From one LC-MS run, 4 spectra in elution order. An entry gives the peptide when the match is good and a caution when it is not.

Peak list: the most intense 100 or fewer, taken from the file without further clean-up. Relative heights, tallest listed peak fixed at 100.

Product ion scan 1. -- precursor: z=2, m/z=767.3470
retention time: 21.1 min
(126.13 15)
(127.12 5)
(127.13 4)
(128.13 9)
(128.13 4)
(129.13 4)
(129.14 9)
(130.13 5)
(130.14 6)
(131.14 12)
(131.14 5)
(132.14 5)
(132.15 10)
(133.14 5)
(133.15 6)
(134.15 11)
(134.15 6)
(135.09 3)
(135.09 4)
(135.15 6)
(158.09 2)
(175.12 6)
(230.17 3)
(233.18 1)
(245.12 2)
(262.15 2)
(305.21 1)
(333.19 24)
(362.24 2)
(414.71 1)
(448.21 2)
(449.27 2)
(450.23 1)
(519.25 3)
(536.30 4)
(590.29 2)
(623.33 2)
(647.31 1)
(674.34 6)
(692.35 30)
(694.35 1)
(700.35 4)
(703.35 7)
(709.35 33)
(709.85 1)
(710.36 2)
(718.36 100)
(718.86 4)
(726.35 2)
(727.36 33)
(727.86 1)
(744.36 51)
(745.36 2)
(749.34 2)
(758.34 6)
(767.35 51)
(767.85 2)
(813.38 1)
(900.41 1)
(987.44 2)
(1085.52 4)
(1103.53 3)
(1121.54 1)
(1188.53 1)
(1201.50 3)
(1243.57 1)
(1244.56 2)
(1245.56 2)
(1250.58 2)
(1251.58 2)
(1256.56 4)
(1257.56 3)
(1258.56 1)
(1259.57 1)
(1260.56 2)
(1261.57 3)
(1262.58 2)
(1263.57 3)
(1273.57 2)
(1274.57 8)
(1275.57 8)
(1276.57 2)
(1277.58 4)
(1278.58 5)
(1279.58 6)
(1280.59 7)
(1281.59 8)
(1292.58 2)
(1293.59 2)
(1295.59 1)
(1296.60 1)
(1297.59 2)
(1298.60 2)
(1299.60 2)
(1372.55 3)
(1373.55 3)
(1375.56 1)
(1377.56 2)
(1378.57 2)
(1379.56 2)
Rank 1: (+304.21)-GSSSS(+79.97)PGAADASR - almost certain, 99%
Source protein: Protein phosphatase 1M (PPM1M, Q96MI6)
Protein's organism: Homo sapiens
Matched peaks: 175.12: y1 | 262.15: y2 | 333.19: y3 | 448.21: y4 | 519.25: y5 | 590.29: y6 | 647.31: y7 | 744.36: y8 | 362.24: b1 | 449.27: b2 | 536.30: b3 | 623.33: b4 | 1201.50: b10 | 158.09: y1-NH3 | 245.12: y2-NH3 | 726.35: y8-H2O | 813.38: y9-H3PO4 | 900.41: y10-H3PO4 | 987.44: y11-H3PO4 | 692.35: b5-H3PO4 | 1103.53: b10-H3PO4 | 718.36: p-H3PO4²⁺ | 758.34: p-H2O²⁺ | 767.35: p²⁺ | 305.21: whole tag | 126.13: reporter | 127.12: reporter | 127.13: reporter | 128.13: reporter | 128.13: reporter | 129.13: reporter | 129.14: reporter | 130.13: reporter | 130.14: reporter | 131.14: reporter | 131.14: reporter | 132.14: reporter | 132.15: reporter | 133.14: reporter | 133.15: reporter | 134.15: reporter | 134.15: reporter | 135.15: reporter | 718.86: p-H3PO4²⁺ 13C | 745.36: y8 13C | 767.85: p²⁺ 13C

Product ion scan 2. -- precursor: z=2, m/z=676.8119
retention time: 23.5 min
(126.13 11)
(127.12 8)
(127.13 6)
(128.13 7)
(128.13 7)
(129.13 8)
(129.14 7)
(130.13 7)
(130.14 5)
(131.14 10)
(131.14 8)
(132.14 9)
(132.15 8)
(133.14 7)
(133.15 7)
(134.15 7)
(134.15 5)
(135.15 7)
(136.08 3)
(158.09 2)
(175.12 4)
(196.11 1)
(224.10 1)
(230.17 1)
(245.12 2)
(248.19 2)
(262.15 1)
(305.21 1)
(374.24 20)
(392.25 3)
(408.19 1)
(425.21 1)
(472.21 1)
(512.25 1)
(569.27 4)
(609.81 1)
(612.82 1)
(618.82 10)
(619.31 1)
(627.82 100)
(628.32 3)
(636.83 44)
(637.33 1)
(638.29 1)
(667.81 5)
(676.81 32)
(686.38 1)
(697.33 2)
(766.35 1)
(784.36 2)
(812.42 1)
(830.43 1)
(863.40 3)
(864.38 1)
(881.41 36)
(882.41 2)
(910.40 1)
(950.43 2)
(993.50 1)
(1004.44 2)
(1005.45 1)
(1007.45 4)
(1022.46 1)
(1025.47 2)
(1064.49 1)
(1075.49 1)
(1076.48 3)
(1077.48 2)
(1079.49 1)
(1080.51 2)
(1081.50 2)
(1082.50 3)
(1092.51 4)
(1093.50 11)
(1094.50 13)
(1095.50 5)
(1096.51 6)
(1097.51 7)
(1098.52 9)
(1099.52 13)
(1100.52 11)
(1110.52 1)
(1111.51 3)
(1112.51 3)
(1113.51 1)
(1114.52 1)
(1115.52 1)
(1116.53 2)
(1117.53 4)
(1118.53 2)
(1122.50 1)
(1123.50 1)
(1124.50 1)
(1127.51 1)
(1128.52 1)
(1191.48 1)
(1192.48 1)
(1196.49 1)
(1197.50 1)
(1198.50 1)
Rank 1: (+304.21)-S(+79.97)PSQGSYSR - almost certain, 99%
Source protein: Pleckstrin homology domain-containing family A member 6 (PLEKHA6, Q9Y2H5)
Protein's organism: Homo sapiens
Matched peaks: 175.12: y1 | 262.15: y2 | 425.21: y3 | 512.25: y4 | 697.33: y6 | 881.41: y8 | 472.21: b1 | 569.27: b2 | 784.36: b4 | 158.09: y1-NH3 | 245.12: y2-NH3 | 408.19: y3-NH3 | 863.40: y8-H2O | 864.38: y8-NH3 | 638.29: b3-H2O | 686.38: b4-H3PO4 | 766.35: b4-H2O | 830.43: b6-H3PO4 | 910.40: b6-H2O | 993.50: b7-H3PO4 | 627.82: p-H3PO4²⁺ | 667.81: p-H2O²⁺ | 676.81: p²⁺ | 136.08: Imm-Y | 305.21: whole tag | 126.13: reporter | 127.12: reporter | 127.13: reporter | 128.13: reporter | 128.13: reporter | 129.13: reporter | 129.14: reporter | 130.13: reporter | 130.14: reporter | 131.14: reporter | 131.14: reporter | 132.14: reporter | 132.15: reporter | 133.14: reporter | 133.15: reporter | 134.15: reporter | 134.15: reporter | 135.15: reporter | 628.32: p-H3PO4²⁺ 13C | 882.41: y8 13C

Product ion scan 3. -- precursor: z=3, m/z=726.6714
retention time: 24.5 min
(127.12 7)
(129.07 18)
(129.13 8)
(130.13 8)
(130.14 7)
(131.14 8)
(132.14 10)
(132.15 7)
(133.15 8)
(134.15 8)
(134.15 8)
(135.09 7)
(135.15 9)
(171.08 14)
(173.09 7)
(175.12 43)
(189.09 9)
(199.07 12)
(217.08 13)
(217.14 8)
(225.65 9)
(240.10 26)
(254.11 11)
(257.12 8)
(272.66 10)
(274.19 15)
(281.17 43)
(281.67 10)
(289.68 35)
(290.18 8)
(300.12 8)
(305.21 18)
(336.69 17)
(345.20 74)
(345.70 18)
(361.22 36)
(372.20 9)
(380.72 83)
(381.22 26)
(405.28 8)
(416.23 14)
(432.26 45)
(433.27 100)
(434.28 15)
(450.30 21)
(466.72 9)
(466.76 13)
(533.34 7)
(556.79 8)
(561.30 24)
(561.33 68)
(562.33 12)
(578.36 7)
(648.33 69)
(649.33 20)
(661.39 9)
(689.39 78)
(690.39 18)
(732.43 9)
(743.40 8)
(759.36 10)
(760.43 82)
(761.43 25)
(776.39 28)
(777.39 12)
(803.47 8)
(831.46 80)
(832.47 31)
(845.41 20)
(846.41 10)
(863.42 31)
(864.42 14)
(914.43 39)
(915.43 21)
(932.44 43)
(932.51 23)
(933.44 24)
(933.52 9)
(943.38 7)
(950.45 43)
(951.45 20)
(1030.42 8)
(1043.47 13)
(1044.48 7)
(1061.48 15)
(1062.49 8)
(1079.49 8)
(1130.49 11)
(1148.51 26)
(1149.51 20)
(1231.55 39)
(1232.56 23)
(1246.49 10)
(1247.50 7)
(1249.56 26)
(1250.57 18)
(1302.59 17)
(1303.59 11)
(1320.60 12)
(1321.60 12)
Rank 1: (+304.21)-QQQAATSESS(+79.97)QSEASVR - more likely than not, 70% or (+304.21)-QQQAATSES(+79.97)SQSEASVR - less likely, 25%
These differ only in where the modification sits.
Source protein: E3 ubiquitin-protein ligase HUWE1 (HUWE1, Q7Z6Z7)
Protein's organism: Homo sapiens
Matched peaks (first sequence): 175.12: y1 | 274.19: y2 | 361.22: y3 | 432.26: y4 | 561.30: y5 | 648.33: y6 | 776.39: y7 | 943.38: y8 | 1030.42: y9 | 1246.49: y11 | 433.27: b1 | 561.33: b2 | 689.39: b3 | 760.43: b4 | 831.46: b5 | 932.51: b6 | 759.36: y7-NH3 | 845.41: y8-H3PO4 | 932.44: y9-H3PO4 | 466.72: y9-H3PO4²⁺ | 1061.48: y10-H3PO4 | 1249.56: y12-H3PO4 | 1320.60: y13-H3PO4 | 743.40: b4-NH3 | 405.28: a1 | 533.34: a2 | 661.39: a3 | 732.43: a4 | 803.47: a5 | 171.08: int TS-H2O | 173.09: int AT | 189.09: int TS | 199.07: int SE-H2O | 217.08: int SE | 257.12: int QQ | 305.21: whole tag | 127.12: reporter | 129.13: reporter | 130.13: reporter | 130.14: reporter | 131.14: reporter | 132.14: reporter | 132.15: reporter | 133.15: reporter | 134.15: reporter | 134.15: reporter | 135.15: reporter | 434.28: b1 13C | 562.33: b2 13C | 649.33: y6 13C | 690.39: b3 13C | 761.43: b4 13C | 777.39: y7 13C | 832.47: b5 13C | 846.41: y8-H3PO4 13C | 933.44: y9-H3PO4 13C | 933.52: b6 13C | 1062.49: y10-H3PO4 13C | 1247.50: y11 13C | 1250.57: y12-H3PO4 13C | 1321.60: y13-H3PO4 13C

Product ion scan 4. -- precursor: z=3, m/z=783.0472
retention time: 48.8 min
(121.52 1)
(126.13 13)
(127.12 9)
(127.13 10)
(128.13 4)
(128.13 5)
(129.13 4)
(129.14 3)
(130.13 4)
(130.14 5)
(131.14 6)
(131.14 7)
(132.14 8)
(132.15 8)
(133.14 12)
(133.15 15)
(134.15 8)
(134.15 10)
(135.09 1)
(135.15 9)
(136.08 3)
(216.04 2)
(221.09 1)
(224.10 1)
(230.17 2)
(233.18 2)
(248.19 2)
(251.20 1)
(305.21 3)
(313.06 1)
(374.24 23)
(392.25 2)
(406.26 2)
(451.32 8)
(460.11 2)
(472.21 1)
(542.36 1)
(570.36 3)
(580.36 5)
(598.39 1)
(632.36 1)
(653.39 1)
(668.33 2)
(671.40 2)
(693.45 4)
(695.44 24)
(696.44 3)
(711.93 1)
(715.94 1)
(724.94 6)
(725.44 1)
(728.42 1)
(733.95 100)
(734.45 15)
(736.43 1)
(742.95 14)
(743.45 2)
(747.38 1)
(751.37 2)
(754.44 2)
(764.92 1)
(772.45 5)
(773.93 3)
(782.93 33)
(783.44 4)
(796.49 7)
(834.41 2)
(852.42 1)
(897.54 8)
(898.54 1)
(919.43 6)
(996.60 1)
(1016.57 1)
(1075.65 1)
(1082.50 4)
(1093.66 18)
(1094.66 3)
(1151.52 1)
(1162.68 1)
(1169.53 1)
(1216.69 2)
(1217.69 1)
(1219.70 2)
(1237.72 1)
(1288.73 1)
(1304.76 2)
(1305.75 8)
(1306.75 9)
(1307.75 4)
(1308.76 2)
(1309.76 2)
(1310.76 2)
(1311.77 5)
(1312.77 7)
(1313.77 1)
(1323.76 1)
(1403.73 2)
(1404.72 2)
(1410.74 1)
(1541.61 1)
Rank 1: (+304.21)-TPEDGDYSY(+79.97)EIIEK(+304.21) - highly likely, 85% or (+304.21)-TPEDGDYS(+79.97)YEIIEK(+304.21) - less likely, 5%
These differ only in where the modification sits.
Source protein: Microtubule-associated protein 1B (MAP1B, P46821)
Protein's organism: Homo sapiens
Matched peaks (first sequence): 451.32: y1 | 580.36: y2 | 693.45: y3 | 406.26: b1 | 632.36: b3 | 747.38: b4 | 919.43: b6 | 1082.50: b7 | 1169.53: b8 | 1541.61: b10 | 1151.52: b8-H2O | 136.08: Imm-Y | 216.04: Imm-Y(ph) | 305.21: whole tag | 126.13: reporter | 127.12: reporter | 127.13: reporter | 128.13: reporter | 128.13: reporter | 129.13: reporter | 129.14: reporter | 130.13: reporter | 130.14: reporter | 131.14: reporter | 131.14: reporter | 132.14: reporter | 132.15: reporter | 133.14: reporter | 133.15: reporter | 134.15: reporter | 134.15: reporter | 135.15: reporter

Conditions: Organism of origin: Homo sapiens. The sample was digested using trypsin. Precursors were fragmented using HCD; instrument: Orbitrap Ascend.